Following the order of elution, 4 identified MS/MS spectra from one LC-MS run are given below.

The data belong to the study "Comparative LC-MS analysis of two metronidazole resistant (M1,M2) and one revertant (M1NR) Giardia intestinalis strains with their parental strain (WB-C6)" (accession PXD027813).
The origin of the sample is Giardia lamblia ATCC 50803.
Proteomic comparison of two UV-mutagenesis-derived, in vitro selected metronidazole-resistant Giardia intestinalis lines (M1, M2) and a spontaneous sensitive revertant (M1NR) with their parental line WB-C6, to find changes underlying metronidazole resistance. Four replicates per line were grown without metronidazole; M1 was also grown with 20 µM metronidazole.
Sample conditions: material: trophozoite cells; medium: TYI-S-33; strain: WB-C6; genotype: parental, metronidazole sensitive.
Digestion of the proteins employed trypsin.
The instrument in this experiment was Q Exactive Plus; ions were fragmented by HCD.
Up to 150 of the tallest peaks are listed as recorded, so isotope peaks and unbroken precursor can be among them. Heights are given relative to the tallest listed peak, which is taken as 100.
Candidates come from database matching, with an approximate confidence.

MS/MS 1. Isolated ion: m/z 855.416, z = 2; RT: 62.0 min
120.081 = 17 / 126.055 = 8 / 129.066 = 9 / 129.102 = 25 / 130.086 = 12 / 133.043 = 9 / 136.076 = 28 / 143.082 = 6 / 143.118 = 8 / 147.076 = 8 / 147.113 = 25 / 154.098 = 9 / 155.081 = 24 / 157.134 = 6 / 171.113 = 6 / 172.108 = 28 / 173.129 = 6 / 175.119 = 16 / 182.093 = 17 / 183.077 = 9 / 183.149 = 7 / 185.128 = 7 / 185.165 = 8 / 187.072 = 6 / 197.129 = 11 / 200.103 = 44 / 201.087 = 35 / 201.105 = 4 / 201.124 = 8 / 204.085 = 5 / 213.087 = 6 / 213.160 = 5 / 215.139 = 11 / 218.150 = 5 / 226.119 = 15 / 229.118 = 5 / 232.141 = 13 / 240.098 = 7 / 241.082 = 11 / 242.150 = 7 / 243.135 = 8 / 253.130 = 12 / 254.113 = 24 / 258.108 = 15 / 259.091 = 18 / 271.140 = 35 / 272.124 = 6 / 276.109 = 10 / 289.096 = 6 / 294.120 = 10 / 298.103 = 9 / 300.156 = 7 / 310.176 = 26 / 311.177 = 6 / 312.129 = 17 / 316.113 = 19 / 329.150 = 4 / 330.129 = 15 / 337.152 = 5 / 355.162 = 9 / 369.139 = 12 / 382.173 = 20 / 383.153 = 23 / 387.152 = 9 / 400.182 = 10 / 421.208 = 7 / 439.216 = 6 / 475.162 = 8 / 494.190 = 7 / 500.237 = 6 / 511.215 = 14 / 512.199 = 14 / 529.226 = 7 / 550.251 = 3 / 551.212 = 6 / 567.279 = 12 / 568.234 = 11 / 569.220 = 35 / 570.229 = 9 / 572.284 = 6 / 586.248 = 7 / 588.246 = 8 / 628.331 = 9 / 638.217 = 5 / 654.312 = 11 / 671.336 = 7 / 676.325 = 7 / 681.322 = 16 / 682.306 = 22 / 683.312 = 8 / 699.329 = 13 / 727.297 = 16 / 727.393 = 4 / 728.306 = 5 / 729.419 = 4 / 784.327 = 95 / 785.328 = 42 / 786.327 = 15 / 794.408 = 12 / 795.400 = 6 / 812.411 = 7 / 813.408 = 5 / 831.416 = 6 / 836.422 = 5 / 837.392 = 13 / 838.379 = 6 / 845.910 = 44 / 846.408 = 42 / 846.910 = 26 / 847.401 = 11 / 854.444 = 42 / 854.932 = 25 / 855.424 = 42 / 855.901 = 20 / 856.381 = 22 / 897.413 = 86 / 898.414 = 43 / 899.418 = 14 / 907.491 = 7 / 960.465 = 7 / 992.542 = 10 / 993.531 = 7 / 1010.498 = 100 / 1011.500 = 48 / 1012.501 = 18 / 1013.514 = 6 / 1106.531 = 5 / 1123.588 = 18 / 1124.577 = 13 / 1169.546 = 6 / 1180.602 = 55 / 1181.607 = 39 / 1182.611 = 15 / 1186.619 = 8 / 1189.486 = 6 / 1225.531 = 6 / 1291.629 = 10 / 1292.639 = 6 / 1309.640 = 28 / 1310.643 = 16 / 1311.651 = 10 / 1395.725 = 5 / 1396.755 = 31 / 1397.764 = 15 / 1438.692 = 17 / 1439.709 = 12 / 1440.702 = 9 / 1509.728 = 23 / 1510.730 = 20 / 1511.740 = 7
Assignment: QAAEEGIILGC[+57.0215]QEYK picked at isotope +1 (prob. 0.99)
Molecular formula: C73H117N19O26S; Calculated monoisotopic mass: 1707.8138 Da
Assignments:
129.102,y_1-H2O
130.086,y_1-NH3
133.043,imm. C(cam)
136.076,imm. Y
143.082,AA internal
143.118,GI-CO internal
147.113,y_1
171.113,GI internal
172.108,a_2
182.093,b_2-H2O
183.077,b_2-NH3
187.072,EG internal
200.103,b_2
201.087,AE internal
201.105,b_2 13C
240.098,QE-H2O internal
241.082,EE-H2O internal
253.130,b_3-H2O
254.113,b_3-NH3
258.108,QE internal
259.091,EE internal
271.140,b_3
272.124,AAE internal
289.096,C[+57.0215]Q internal
298.103,EEG-H2O internal
300.156,EGI internal
310.176,y_2
311.177,y_2 13C
316.113,EEG internal
330.129,AEE internal
382.173,b_4-H2O
383.153,b_4-NH3
387.152,AEEG internal
400.182,b_4
421.208,y_3-H2O
439.216,y_3
475.162,GC[+57.0215]QE internal
511.215,b_5-H2O
512.199,b_5-NH3
529.226,b_5
550.251,y_4-NH3
567.279,y_4
568.234,b_6-H2O
569.220,b_6-NH3
570.229,b_6-NH3 13C
586.248,b_6
671.336,a_7
681.322,b_7-H2O
682.306,b_7-NH3
683.312,b_7-NH3 13C
699.329,b_7
784.327,y_6
785.328,y_6 13C
786.327,y_6 13C2
794.408,b_8-H2O
812.411,b_8
813.408,b_8 13C
845.910,precursor-H2O++
846.408,precursor-H2O++ 13C
846.910,precursor-H2O++ 13C2
897.413,y_7
898.414,y_7 13C
899.418,y_7 13C2
907.491,b_9-H2O
1010.498,y_8
1011.500,y_8 13C
1012.501,y_8 13C2
1123.588,y_9
1180.602,y_10
1181.607,y_10 13C
1182.611,y_10 13C2
1291.629,y_11-H2O
1292.639,y_11-H2O 13C
1309.640,y_11
1310.643,y_11 13C
1311.651,y_11 13C2
1438.692,y_12
1509.728,y_13
1510.730,y_13 13C
1511.740,y_13 13C2

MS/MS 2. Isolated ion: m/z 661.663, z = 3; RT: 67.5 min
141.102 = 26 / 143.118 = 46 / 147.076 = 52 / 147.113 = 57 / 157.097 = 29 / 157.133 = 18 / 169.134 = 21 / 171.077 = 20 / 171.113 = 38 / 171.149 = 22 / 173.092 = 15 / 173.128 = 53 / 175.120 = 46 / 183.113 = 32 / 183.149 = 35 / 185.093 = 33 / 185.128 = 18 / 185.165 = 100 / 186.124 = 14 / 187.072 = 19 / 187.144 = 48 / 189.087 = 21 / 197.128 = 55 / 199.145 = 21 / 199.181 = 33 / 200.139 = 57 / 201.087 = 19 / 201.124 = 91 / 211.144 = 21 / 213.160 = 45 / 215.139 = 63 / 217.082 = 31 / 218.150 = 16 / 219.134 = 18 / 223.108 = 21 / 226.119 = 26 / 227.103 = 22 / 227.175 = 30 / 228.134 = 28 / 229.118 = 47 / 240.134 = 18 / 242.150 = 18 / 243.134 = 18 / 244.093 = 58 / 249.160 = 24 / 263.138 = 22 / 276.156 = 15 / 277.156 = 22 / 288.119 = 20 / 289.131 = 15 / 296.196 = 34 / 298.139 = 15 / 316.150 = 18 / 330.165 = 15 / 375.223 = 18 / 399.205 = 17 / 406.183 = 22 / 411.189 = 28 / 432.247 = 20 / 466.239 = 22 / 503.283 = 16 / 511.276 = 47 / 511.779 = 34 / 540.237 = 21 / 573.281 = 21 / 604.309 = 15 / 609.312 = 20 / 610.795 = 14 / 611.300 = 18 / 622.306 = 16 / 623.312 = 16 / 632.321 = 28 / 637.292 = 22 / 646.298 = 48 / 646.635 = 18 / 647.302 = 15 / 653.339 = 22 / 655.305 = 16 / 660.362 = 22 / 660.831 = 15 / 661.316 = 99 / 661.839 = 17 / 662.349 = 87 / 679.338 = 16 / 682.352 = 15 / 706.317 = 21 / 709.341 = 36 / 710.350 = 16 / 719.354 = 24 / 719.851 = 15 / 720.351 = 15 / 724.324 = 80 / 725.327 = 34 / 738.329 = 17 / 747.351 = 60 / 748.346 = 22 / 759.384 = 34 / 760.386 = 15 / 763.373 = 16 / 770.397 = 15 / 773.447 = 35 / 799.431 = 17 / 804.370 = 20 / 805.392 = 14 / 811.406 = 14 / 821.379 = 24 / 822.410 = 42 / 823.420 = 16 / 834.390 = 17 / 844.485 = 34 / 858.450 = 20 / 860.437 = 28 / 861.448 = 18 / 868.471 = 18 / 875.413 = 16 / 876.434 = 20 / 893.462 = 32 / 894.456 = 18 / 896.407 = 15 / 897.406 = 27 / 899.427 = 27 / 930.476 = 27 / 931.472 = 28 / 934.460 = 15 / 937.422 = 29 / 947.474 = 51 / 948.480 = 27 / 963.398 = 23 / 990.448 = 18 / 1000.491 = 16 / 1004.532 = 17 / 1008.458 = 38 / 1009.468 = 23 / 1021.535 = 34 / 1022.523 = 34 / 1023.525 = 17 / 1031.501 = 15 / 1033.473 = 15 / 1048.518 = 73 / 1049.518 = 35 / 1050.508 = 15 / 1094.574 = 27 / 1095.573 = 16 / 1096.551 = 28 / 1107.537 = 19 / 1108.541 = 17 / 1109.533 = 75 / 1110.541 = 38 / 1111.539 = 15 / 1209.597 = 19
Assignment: SPPQQADPITSLDEQVEK picked at isotope +1 (prob. 0.99)
Molecular formula: C84H136N22O33; Calculated monoisotopic mass: 1980.9640 Da
Assignments:
147.113,y_1
157.097,a_2
185.093,b_2
276.156,y_2
375.223,y_3
503.283,y_4
632.321,y_5
706.317,b_7-H2O
724.324,b_7
725.327,b_7 13C
747.351,y_6
821.379,b_8
860.437,y_7
934.460,b_9
947.474,y_8
948.480,y_8 13C
1048.518,y_9
1049.518,y_9 13C

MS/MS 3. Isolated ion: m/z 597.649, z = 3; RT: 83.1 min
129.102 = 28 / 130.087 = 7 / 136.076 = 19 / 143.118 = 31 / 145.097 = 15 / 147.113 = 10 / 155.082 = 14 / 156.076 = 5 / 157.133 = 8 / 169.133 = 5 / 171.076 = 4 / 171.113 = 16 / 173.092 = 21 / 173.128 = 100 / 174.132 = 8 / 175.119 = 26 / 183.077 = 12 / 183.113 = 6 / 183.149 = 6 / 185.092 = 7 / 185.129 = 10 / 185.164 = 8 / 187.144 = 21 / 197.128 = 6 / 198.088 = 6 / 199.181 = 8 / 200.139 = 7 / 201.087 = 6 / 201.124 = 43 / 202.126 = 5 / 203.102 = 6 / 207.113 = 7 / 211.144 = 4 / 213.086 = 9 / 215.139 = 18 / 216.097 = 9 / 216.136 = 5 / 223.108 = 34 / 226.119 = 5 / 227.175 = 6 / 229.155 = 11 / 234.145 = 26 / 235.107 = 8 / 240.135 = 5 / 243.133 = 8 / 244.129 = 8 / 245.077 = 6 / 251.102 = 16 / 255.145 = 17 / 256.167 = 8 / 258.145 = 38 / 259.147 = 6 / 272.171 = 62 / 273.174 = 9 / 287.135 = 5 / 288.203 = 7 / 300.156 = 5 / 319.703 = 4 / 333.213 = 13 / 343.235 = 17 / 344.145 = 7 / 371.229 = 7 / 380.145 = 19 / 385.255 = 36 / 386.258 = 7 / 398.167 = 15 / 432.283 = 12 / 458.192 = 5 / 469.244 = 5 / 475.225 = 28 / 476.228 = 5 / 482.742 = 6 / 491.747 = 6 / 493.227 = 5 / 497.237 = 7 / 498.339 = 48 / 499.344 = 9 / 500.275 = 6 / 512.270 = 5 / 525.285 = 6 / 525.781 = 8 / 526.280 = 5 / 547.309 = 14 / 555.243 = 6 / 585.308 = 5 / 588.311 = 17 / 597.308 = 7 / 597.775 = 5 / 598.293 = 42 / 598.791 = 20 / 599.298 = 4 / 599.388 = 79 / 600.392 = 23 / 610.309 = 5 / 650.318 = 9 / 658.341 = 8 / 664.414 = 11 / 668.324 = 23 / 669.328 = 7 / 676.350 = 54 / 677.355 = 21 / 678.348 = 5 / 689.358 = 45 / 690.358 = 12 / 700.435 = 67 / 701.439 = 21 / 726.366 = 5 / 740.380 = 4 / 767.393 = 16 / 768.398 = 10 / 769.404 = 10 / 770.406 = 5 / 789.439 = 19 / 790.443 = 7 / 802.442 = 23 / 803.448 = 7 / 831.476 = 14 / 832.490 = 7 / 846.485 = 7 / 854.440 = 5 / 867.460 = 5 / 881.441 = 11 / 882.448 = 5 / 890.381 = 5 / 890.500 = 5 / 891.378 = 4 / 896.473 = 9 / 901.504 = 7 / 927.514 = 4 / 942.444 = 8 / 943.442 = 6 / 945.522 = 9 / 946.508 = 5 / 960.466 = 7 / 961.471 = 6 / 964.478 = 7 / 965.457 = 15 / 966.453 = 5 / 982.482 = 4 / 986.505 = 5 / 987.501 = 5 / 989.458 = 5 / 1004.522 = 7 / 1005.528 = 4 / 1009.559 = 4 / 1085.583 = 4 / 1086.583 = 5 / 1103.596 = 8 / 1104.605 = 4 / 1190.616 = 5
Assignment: SLGIETSGTNMTTLIPR (prob. 0.99)
Molecular formula: C75H131N21O27S; Calculated monoisotopic mass: 1789.9244 Da
Assignments:
173.128,a_2
174.132,a_2 13C
175.119,y_1
183.113,b_2-H2O
201.124,b_2
202.126,b_2 13C
240.135,b_3-H2O
255.145,y_2-NH3
258.145,b_3
259.147,b_3 13C
272.171,y_2
273.174,y_2 13C
300.156,GIE internal
343.235,a_4
371.229,b_4
385.255,y_3
386.258,y_3 13C
498.339,y_4
499.344,y_4 13C
500.275,b_5
599.388,y_5
600.392,y_5 13C
700.435,y_6
701.439,y_6 13C
831.476,y_7
927.514,y_8-H2O
942.444,b_10-H2O
943.442,b_10-H2O 13C
945.522,y_8
960.466,b_10
961.471,b_10 13C
1085.583,y_10-H2O
1086.583,y_10-H2O 13C
1103.596,y_10
1104.605,y_10 13C
1190.616,y_11

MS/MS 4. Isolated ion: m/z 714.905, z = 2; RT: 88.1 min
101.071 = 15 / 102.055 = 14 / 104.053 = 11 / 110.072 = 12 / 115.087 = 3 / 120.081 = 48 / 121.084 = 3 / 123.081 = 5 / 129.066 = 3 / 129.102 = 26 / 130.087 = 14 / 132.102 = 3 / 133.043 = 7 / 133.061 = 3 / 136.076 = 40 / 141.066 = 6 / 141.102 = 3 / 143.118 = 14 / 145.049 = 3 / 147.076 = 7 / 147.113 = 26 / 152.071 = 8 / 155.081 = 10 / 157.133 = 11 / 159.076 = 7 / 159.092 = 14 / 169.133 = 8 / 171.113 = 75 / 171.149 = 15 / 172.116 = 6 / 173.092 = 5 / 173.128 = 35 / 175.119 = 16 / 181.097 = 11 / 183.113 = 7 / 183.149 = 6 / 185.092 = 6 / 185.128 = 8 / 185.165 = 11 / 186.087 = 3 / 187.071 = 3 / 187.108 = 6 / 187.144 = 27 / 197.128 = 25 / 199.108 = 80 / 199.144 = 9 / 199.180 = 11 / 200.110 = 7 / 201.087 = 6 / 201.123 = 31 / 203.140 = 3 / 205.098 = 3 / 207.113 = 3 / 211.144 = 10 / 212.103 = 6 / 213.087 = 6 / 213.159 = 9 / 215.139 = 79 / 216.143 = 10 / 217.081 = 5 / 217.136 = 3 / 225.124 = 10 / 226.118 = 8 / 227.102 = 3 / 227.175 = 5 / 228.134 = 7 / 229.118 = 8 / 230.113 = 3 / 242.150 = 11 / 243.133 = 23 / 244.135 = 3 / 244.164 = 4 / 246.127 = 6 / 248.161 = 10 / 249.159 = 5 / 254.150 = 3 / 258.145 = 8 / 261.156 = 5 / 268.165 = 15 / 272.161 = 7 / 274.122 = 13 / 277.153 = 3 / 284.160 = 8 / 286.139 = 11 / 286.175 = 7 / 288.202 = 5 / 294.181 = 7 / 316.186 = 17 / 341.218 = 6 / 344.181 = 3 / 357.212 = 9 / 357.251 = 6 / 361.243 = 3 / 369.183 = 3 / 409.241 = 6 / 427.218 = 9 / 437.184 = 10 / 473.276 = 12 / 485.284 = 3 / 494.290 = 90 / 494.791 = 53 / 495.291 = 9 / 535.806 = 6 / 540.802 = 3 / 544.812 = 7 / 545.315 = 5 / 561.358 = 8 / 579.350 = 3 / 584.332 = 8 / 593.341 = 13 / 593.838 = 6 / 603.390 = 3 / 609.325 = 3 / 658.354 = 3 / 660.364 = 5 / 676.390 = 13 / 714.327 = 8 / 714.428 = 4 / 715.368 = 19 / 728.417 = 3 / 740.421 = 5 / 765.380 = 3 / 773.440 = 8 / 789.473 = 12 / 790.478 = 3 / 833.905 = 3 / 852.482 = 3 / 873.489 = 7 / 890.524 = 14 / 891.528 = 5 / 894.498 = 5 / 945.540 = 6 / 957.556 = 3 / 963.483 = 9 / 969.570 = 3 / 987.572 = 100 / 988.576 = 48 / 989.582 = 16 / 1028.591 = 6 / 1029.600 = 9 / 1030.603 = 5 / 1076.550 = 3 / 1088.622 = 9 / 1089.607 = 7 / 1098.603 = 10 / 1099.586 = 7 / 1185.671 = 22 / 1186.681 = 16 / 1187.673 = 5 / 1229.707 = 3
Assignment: ELPTPTLDSLLTK picked at isotope +1 (prob. 0.99)
Molecular formula: C64H110N14O22; Calculated monoisotopic mass: 1426.7919 Da
Assignments:
102.055,a_1
129.102,y_1-H2O
130.087,y_1-NH3
147.113,y_1
215.139,a_2
216.143,a_2 13C
225.124,b_2-H2O
243.133,b_2
244.135,b_2 13C
248.161,y_2
361.243,y_3
427.218,PTLD internal
485.284,y_9-H2O++
494.290,y_9++
494.791,y_9++ 13C
495.291,y_9++ 13C2
535.806,y_10-H2O++
544.812,y_10++
545.315,y_10++ 13C
561.358,y_5
584.332,y_11-H2O++
593.341,y_11++
593.838,y_11++ 13C
676.390,y_6
789.473,y_7
790.478,y_7 13C
873.489,y_8-NH3
890.524,y_8
891.528,y_8 13C
969.570,y_9-H2O
987.572,y_9
988.576,y_9 13C
989.582,y_9 13C2
1088.622,y_10
1185.671,y_11
1186.681,y_11 13C